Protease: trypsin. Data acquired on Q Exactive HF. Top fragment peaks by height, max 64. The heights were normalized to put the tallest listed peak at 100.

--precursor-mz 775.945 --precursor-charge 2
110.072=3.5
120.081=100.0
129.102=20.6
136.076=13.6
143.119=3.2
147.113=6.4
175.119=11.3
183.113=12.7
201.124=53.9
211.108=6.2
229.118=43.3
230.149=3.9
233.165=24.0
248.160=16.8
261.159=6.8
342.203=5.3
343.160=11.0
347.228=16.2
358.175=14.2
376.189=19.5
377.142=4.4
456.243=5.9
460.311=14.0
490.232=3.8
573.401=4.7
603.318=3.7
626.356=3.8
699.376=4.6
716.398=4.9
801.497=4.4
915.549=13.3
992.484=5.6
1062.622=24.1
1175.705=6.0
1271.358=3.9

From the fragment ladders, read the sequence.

Charge 2+ and m/z 775.945 put the neutral mass of the precursor at 1549.875 Da.

Take water plus a proton (19.018) as the start and read the y series from the C-terminus:
y1 147.113: +128.095 = K
y2 248.160: +101.047 = T
y3 347.228: +99.068 = V
y4 460.311: +113.083 = L/I
y5 573.401: +113.090 = L/I
y7 801.497: +228.096 = a gap that may be D + L/I, or E + V, or M + P, or N + N (this step gives no order)
y8 915.549: +114.052 = N
y9 1062.622: +147.073 = F
y10 1175.705: +113.083 = L/I
End of the y ladder to MH+: 375.18 = residues left unassigned

b series, reading in from the N-terminus, initial value a proton (1.007):
b2 229.118: +228.111 = a gap that may be D + L/I, or E + V, or M + P (this step gives no order)
b3 376.189: +147.071 = F

These steps get as far as (228.111 Da)FLFN(228.096 Da)LLVTK, leaving the gaps open. Read L as L or I.

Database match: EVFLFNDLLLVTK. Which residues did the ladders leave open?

Gap 228.111 -> EV (228.111)
Gap 228.096 -> DL (228.111)
The whole peptide comes to 1549.876 Da, against 1549.875 measured.

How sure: 0.99
Marked peaks: 120.081: immonium F | 129.102: y1-H2O | 147.113: y1 | 201.124: a2 | 211.108: b2-H2O | 229.118: b2 | 230.149: y2-H2O | 233.165: FL-CO internal | 248.160: y2 | 261.159: FL internal | 342.203: DLL internal | 343.160: NDL internal | 347.228: y3 | 358.175: b3-H2O | 376.189: b3 | 377.142: FND internal | 456.243: NDLL internal | 460.311: y4 | 490.232: LFND internal | 573.401: y5 | 801.497: y7 | 915.549: y8 | 1062.622: y9 | 1175.705: y10